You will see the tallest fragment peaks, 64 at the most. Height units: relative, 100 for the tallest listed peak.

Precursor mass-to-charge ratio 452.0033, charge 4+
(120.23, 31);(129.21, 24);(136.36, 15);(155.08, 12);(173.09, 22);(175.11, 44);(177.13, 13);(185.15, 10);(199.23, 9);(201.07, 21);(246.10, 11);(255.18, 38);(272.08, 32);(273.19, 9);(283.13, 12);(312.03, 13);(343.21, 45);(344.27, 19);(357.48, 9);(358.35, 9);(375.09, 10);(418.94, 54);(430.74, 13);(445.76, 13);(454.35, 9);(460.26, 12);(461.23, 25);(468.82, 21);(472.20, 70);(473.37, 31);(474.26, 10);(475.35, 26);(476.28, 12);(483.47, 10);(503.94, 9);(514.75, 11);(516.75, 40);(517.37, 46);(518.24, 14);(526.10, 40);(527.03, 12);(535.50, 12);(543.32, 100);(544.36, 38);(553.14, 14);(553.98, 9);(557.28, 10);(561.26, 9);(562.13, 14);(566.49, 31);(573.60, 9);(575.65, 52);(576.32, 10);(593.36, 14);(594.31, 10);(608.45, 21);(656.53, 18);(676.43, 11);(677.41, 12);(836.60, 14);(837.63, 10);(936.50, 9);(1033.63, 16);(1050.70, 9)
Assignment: GGKIDHLDITVLAEAPR (prob. 99%)
Mods: none
Monoisotopic mass: 1803.9843 Da
Mass error: -0.1 ppm
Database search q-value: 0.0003
Assigned peaks:
y1	175.11
y2	272.08
y3	343.21
b8++	418.94
y4	472.20
b9++	475.35
b10-H2O++	516.75
b10++	526.10
y5	543.32
y5 isotope	544.36
b11-H2O++	566.49
b11++	575.65
b6	608.45
y6	656.53
b8	836.60
b10	1050.70

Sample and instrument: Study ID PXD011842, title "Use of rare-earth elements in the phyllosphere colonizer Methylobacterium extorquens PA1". organism=Methylorubrum extorquens PA1. Sample details: strain: PA1; material: bacterial cells. Proteins were cut into peptides with trypsin. Acquired on Orbitrap Fusion with HCD. Fragments were measured at unit resolution, so match them within 0.5 m/z.